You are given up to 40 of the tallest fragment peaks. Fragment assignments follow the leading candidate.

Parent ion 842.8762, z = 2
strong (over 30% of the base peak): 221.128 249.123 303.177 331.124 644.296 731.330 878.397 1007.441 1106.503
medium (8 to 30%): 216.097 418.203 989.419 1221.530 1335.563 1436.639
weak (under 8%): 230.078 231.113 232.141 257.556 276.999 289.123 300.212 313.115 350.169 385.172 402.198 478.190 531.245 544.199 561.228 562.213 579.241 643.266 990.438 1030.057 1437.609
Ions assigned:
- 232.141: y2 +GR
- 303.177: y3 +A
- 418.203: y4 +D
- 644.296: y6 +PE
- 731.330: y7 +S
- 878.397: y8 +F
- 1007.441: y9 +E
- 1106.503: y10 +V
- 1221.530: y11 +D
- 1335.563: y12 +N
- 1436.639: y13 +T
- 249.123: b2 +TF
- 350.169: b3 +T
- 579.241: b5 +ND
- 989.419: y9-H2O
- 231.113: b2-H2O
- 561.228: b5-H2O
- 562.213: b5-NH3
- 221.128: a2
- 216.097: internal-TN
- 230.078: internal-ND
- 313.115: internal-TND-H2O
- 331.124: internal-TND
- 478.190: internal-FTND
Top candidate: TFTNDVEFSPEDAGR (confident)
Formula: C72H105N19O28 | Calculated mass: 1683.7376 Da | Matched intensity: 92% | Cleavages seen: 11 of 14 | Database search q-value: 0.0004 | From protein: 2-isopropylmalate synthase (leuA, B1XLQ9) | Position in protein: 137-151

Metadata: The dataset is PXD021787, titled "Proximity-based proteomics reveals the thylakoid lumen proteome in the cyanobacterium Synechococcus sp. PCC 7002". Organisms in this study: Synechococcus sp. and Picosynechococcus sp. PCC 7002. In vivo biotin-phenol/H2O2 labelling, bead-beating lysis in RIPA buffer, streptavidin bead enrichment, on-bead trypsin digestion, STAGE-tip desalting; nanoLC on BEH C18 with a 160 min gradient, Q Exactive HF-X top-12 DDA; MaxQuant LFQ. Recorded for this sample: strain: PCC 7002; material: cells; medium: A+ medium, 37 °C, continuous light; treatment: biotin-phenol 2.5 mM 30 min then H2O2 10 mM 1 min (APEX2 labelling); extract: streptavidin enrichment of biotinylated proteins, on-bead trypsin digest. The proteins underwent trypsin digestion. Measurements were performed with Q Exactive HF-X as the instrument. Fragments with a clear isotope pattern were recalculated as singly charged ions.